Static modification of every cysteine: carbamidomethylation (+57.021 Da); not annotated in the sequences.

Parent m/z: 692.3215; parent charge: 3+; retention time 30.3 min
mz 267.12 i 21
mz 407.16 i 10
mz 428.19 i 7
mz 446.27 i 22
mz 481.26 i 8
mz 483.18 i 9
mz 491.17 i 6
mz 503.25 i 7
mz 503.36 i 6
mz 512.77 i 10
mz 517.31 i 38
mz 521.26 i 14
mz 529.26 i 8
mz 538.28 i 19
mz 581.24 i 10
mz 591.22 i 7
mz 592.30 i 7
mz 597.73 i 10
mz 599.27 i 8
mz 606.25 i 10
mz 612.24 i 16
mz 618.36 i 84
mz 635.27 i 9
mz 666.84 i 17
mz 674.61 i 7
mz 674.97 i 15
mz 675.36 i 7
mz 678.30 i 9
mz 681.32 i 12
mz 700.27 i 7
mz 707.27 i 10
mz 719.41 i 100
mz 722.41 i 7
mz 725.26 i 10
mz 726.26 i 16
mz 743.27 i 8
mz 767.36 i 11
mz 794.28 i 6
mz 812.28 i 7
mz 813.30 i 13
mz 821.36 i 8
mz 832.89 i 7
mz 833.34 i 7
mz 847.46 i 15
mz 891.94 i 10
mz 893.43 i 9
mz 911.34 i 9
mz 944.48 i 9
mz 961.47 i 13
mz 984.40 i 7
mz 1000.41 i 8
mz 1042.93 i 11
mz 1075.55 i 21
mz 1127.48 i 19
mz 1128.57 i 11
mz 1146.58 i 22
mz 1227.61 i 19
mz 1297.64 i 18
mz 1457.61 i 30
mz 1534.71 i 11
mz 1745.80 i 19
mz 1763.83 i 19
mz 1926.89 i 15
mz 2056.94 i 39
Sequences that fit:
1. MYTESMSVANNQTTATLGR (very strong)
PTMs: none | Molecular formula: C84H139N25O32S2 | Monoisotopic mass: 2073.9459 Da | Cleavages seen: 10 of 18 | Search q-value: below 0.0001 | Taxon: Flavobacterium johnsoniae | Order not fixed by the main ion series: M1-S5, S7-V8, T16-R19
What each peak is: 267.12: a2 | 428.19: int(ANNQ) | 446.27: y4 | 481.26: y9²⁺ | 517.31: y5 | 538.28: y10²⁺ | 612.24: b5 | 618.36: y6 | 666.84: y13²⁺ | 719.41: y7 | 725.26: b6-H2O | 743.27: b6 | 767.36: y15-NH3²⁺ | 847.46: y8 | 944.48: y9-NH3 | 1000.41: b9 | 1075.55: y10 | 1128.57: y11-H2O | 1146.58: y11 | 1457.61: b13 | 1763.83: y17-NH3 | 1926.89: y18-NH3

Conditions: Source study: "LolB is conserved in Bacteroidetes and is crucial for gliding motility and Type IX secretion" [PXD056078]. The sample analysed here came from Flavobacterium johnsoniae. Peptides were produced with trypsin as the protease. Mass spectrometer used: timsTOF Pro.